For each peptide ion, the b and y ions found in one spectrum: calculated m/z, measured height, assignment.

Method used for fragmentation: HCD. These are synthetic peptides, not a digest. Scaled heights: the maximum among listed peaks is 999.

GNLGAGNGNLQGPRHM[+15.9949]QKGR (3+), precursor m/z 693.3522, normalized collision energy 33
* [172.072]=999 b2
* [175.119]=198 y1
* [285.156]=176 b3
* [342.177]=86 b4
* [413.214]=102 b5
* [584.279]=88 b7
* [653.834]=87 b14^2
* [868.427]=42 b10
* [897.450]=60 y17^2

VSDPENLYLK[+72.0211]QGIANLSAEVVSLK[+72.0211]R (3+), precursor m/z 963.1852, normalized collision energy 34
* [175.119]=558 y1
* [187.108]=77 b2
* [375.235]=131 y2
* [488.319]=111 y3
* [575.351]=415 y4
* [674.420]=470 y5
* [755.357]=223 b7
* [773.488]=245 y6
* [902.531]=469 y7
* [918.420]=109 b8
* [973.568]=525 y8
* [1031.504]=85 b9
* [1060.600]=999 y9
* [1173.684]=225 y10
* [1287.727]=228 y11
* [1358.764]=394 y12

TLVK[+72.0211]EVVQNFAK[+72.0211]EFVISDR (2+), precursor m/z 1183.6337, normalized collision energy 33
* [175.119]=914 y1
* [215.139]=852 b2
* [290.146]=154 y2
* [314.207]=221 b3
* [377.178]=999 y3
* [490.262]=702 y4
* [514.324]=354 b4
* [589.330]=390 y5
* [643.366]=409 b5
* [736.399]=375 y6
* [742.435]=327 b6
* [841.503]=59 b7
* [865.441]=360 y7
* [969.562]=32 b8
* [1065.557]=366 y8
* [1136.595]=363 y9
* [1283.663]=260 y10
* [1397.706]=310 y11
* [1525.765]=279 y12
* [1624.833]=226 y13
* [1723.901]=79 y14

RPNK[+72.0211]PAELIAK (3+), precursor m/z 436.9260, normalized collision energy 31
* [147.113]=265 y1
* [166.121]=15 y3^2
* [218.150]=239 y2
* [254.161]=435 b2
* [284.664]=579 b4^2
* [331.234]=152 y3
* [333.190]=177 b5^2
* [368.204]=237 b3
* [368.709]=37 b6^2
* [371.229]=372 y7^2
* [433.230]=29 b7^2
* [444.318]=211 y4
* [471.287]=49 y8^2
* [489.772]=16 b8^2
* [528.308]=66 y9^2
* [568.320]=414 b4
* [573.361]=387 y5
* [581.833]=20 b10^2
* [644.398]=232 y6
* [665.373]=13 b5
* [736.410]=39 b6
* [741.451]=999 y7
* [865.453]=28 b7
* [941.567]=2 y8
* [978.537]=3 b8

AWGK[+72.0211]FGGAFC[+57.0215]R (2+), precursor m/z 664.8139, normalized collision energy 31
* [175.119]=375 y1
* [258.124]=999 b2
* [315.145]=300 b3
* [515.261]=200 b4
* [553.255]=21 y4
* [577.758]=18 b10^2
* [610.277]=101 y5
* [667.298]=337 y6
* [1071.504]=176 y9

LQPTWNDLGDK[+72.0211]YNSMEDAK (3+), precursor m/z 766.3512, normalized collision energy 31
* [147.113]=573 y1
* [218.150]=329 y2
* [242.150]=999 b2
* [333.177]=276 y3
* [462.219]=294 y4
* [593.260]=243 y5
* [665.285]=58 y11^2
* [680.292]=373 y6
* [721.827]=199 y12^2
* [752.359]=54 b12^2
* [794.335]=430 y7
* [852.897]=16 b14^2
* [855.400]=17 b7
* [957.398]=847 y8
* [1028.452]=56 y17^2
* [1140.532]=32 b10
* [1157.514]=300 y9
* [1329.563]=245 y11
* [1340.648]=14 b11
* [1557.674]=14 y13
* [1671.717]=14 y14
* [1964.870]=17 b16

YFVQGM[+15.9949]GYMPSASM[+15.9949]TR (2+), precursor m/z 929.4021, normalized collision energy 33
* [175.119]=412 y1
* [311.139]=999 b2
* [668.303]=117 y6
* [765.356]=782 y7
* [896.396]=163 y8
* [1116.481]=231 y10
* [1320.538]=100 y12

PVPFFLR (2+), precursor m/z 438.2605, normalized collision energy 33
* [175.119]=179 y1
* [197.128]=123 b2
* [288.203]=31 y2
* [340.200]=112 y5^2
* [435.271]=172 y3
* [582.340]=261 y4
* [679.393]=999 y5
* [778.461]=38 y6

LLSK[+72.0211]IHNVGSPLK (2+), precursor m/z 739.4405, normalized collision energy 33
* [147.113]=497 y1
* [227.175]=321 b2
* [260.197]=145 y2
* [314.207]=77 b3
* [357.250]=486 y3
* [426.240]=128 y8^2
* [444.282]=134 y4
* [501.303]=260 y5
* [514.324]=171 b4
* [582.840]=171 y10^2
* [600.372]=140 y6
* [626.356]=792 y11^2
* [627.408]=71 b5
* [682.898]=197 y12^2
* [714.414]=430 y7
* [764.466]=96 b6
* [851.473]=999 y8
* [878.509]=132 b7
* [964.557]=535 y9
* [977.578]=196 b8
* [1034.599]=109 b9
* [1121.631]=312 b10
* [1164.674]=108 y10
* [1251.706]=614 y11
* [1331.768]=71 b12

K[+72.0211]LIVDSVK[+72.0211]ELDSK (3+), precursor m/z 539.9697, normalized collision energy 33
* [147.113]=274 y1
* [234.145]=874 y2
* [314.207]=160 b2
* [349.172]=529 y3
* [396.211]=74 y6^2
* [462.256]=438 y4
* [591.298]=676 y5
* [791.415]=999 y6

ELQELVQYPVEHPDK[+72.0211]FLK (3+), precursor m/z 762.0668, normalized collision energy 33
* [147.113]=138 y1
* [204.136]=15 y3^2
* [243.134]=219 b2
* [260.197]=108 y2
* [371.193]=296 b3
* [407.265]=56 y3
* [478.764]=49 y7^2
* [500.235]=140 b4
* [543.285]=30 y8^2
* [592.819]=35 y9^2
* [607.381]=161 y4
* [613.319]=47 b5
* [641.346]=610 y10^2
* [712.388]=15 b6
* [722.408]=51 y5
* [722.877]=333 y11^2
* [786.906]=53 y12^2
* [819.461]=695 y6
* [836.441]=116 y13^2
* [892.983]=262 y14^2
* [956.520]=274 y7
* [957.504]=175 y15^2
* [1003.509]=30 b8
* [1021.533]=162 y16^2
* [1069.544]=19 b17^2
* [1085.563]=191 y8
* [1184.631]=104 y9
* [1281.684]=999 y10
* [1328.673]=24 b11
* [1444.747]=256 y11
* [1572.806]=32 y12
* [1671.874]=21 y13

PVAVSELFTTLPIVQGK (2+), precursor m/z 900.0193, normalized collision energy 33
* [147.113]=50 y1
* [197.128]=584 b2
* [204.134]=152 y2
* [268.166]=999 b3
* [332.193]=225 y3
* [367.234]=209 b4
* [431.261]=291 y4
* [454.266]=73 b5
* [544.345]=15 y5
* [583.309]=106 b6
* [641.398]=889 y6
* [696.393]=78 b7
* [754.482]=98 y7
* [843.461]=43 b8
* [855.530]=89 y8
* [944.509]=23 b9
* [956.578]=129 y9
* [1045.556]=9 b10
* [1103.646]=163 y10
* [1216.730]=65 y11
* [1345.773]=38 y12
* [1432.805]=102 y13
* [1531.873]=23 y14
* [1602.910]=20 y15